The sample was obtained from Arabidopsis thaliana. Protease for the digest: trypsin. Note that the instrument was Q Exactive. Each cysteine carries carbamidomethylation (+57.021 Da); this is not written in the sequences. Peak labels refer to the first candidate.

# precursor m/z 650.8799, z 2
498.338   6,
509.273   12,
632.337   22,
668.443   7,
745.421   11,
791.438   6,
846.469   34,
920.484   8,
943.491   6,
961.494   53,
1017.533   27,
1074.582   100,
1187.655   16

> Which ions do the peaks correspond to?
- 632.337: y5
- 745.421: y6
- 846.469: y7
- 961.494: y8
- 1074.582: y9
- 1187.655: y10
- 943.491: y8-H2O

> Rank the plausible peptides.
ILLDTLTENLR 99%

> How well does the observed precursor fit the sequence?
The m/z calculates to 650.8772, so the error is +4.2 ppm.

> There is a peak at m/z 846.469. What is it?
The ion observed at m/z 846.469 is y7. It represents the last 7 residues (TLTENLR), charge 1+.

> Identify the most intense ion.
The ion at m/z 1074.582 is y9, corresponding to the last 9 residues (LDTLTENLR), charge 1+.

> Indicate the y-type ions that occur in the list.
y5, y6, y7, y8, y9 and y10.